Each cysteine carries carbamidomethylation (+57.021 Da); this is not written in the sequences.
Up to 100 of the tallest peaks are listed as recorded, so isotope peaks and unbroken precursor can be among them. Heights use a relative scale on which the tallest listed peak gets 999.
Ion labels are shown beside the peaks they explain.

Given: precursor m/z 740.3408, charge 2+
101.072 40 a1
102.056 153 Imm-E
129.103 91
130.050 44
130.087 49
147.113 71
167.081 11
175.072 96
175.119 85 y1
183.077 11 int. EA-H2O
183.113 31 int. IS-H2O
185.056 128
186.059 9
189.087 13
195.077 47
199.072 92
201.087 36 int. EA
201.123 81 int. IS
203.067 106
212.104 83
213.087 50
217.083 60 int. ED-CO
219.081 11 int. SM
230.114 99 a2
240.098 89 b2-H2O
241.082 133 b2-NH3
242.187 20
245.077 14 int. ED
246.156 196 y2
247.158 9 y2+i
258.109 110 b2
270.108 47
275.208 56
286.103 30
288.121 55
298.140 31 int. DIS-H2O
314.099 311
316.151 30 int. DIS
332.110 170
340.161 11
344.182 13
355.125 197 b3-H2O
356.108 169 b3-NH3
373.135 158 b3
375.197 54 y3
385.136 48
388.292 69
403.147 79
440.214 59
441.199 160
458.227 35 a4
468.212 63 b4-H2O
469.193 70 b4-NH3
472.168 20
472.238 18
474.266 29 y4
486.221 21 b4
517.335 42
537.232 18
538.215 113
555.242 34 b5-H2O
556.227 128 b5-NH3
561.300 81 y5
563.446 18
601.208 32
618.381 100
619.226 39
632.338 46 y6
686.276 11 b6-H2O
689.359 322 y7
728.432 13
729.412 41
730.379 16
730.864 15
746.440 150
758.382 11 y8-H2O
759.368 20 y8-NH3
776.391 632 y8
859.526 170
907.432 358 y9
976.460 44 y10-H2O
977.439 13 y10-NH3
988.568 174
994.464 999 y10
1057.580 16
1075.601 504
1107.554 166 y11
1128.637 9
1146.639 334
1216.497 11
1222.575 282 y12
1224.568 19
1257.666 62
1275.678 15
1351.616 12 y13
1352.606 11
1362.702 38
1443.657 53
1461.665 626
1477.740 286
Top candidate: QEDISMSGASVEAR
Est. probability: 99%
Mods: none; Formula: C58H98N18O25S; Calculated monoisotopic mass: 1478.6671 Da; Mass error: -0.1 ppm; Cleavages seen: 13 of 13; Source protein: 3-methylcrotonyl-CoA carboxylase, putative (Tb08.10K10.840, Q57YQ4); Position in protein: 341-354; Organism: Trypanosoma brucei; Stretches of unproven order: none

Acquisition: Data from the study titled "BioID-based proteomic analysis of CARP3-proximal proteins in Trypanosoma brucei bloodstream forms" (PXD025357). Sampled organism(s): Trypanosoma brucei. Experimental condition: material: cells; time: bloodstream form. The sample was digested using trypsin. The mass spectrometer used for acquisition was Q Exactive. Where isotope peaks gave a fragment's charge, it was converted to its singly charged m/z.